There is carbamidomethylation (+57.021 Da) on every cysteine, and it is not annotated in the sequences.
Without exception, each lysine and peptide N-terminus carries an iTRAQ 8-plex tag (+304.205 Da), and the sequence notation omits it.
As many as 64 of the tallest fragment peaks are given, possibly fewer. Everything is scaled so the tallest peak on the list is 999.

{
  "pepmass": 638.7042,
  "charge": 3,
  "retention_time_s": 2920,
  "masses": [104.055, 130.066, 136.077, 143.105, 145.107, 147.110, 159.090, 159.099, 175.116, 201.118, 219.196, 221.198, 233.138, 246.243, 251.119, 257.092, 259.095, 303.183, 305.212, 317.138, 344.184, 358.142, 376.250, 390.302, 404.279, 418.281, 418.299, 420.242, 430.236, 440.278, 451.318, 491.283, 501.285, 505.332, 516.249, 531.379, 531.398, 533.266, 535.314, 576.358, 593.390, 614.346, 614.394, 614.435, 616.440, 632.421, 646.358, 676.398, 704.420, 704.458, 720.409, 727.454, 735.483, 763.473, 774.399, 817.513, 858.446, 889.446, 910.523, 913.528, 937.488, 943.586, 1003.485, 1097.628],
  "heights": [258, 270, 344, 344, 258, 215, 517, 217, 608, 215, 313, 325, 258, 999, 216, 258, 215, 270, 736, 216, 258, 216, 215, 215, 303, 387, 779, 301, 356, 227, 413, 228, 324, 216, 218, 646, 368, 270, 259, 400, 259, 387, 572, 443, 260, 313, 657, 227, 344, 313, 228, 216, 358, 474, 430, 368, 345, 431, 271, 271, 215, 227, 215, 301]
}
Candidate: LSAQLPSWLLAPASR [99%]
Mods: only the fixed ones; Elemental formula: C81[13C]7H144N23[15N]O23; Explained intensity: 26%; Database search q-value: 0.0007; Organism: Felis catus; Neutral mass: 1913.091 Da
Peak assignments:
159.090 → imm(W)
175.116 → y1
305.212 → intact tag
390.302 → a1
418.299 → b1
430.236 → y4
501.285 → y5
505.332 → b2
576.358 → b3
704.420 → b4
727.454 → y7
817.513 → b5
913.528 → y8
1097.628 → y10

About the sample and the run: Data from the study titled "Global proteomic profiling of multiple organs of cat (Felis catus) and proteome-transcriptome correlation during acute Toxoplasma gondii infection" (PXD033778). The material is from Felis catus. The proteins underwent trypsin digestion. Measurements were performed with TripleTOF 5600 as the instrument.